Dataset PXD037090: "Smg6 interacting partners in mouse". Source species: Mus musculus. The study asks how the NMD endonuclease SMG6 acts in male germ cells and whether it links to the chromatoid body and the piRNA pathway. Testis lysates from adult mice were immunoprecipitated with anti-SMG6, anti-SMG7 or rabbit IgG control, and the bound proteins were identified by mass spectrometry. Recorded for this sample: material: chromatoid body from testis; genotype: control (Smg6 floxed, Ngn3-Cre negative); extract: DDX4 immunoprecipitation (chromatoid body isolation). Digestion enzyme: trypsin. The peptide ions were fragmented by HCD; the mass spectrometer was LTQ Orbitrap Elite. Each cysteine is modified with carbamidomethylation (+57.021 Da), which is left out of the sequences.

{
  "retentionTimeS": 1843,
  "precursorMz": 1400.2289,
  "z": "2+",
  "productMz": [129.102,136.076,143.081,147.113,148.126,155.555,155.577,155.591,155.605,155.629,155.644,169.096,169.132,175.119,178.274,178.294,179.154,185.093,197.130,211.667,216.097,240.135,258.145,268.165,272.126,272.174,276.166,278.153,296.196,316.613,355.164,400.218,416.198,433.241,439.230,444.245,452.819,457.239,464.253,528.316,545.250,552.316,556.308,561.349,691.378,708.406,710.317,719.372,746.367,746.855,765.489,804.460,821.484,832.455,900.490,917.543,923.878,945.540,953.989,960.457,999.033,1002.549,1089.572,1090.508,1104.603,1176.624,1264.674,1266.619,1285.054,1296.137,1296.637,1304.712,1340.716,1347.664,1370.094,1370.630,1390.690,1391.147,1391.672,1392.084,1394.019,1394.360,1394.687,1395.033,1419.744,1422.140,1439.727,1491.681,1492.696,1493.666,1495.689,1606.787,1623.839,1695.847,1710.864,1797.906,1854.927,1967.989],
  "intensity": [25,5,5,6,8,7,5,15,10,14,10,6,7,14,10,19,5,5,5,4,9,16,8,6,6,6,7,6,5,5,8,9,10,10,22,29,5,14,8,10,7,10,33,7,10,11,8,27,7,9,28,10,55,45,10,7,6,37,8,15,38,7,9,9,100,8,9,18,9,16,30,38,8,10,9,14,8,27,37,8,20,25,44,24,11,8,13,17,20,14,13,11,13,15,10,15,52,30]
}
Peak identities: 1104.603: y10, 821.484: y7, 1854.927: y18, 832.455: b8, 1304.712: y12, 945.540: b9, 556.308: b6, 1967.989: y19, 719.372: b7, 439.230: y3, 240.135: int EK-H2O, 1695.847: b17, 1797.906: y17, 457.239: b5, 175.119: y1, 1623.839: y15, 1419.744: y13, 708.406: y6, 528.316: a6, 804.460: y7-NH3, 691.378: y6-NH3, 1710.864: y16, 552.316: y4, 433.241: int GVYI, 400.218: b4, 1264.674: y24++, 258.145: int EK, 1176.624: b12, 1002.549: b10, 917.543: a9, 276.166: y2, 169.096: int PA, 272.126: b3, 136.076: immonium Y, 143.081: b2
Sequences that fit:
1. AAEKGVYIIGSSGFDSIPADLGVLYTR 0.99
Chemical formula: C127H199N31O40
Theoretical neutral mass: 2798.4491 Da
Explained intensity: 46%
Bond coverage: 20 of 26
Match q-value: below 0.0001
Protein: Saccharopine dehydrogenase-like oxidoreductase (Sccpdh, Q8R127)
Position in protein: 141-167
Order not shown by the fragments: G13-F14, S16-I17, P18-D20, G22-V23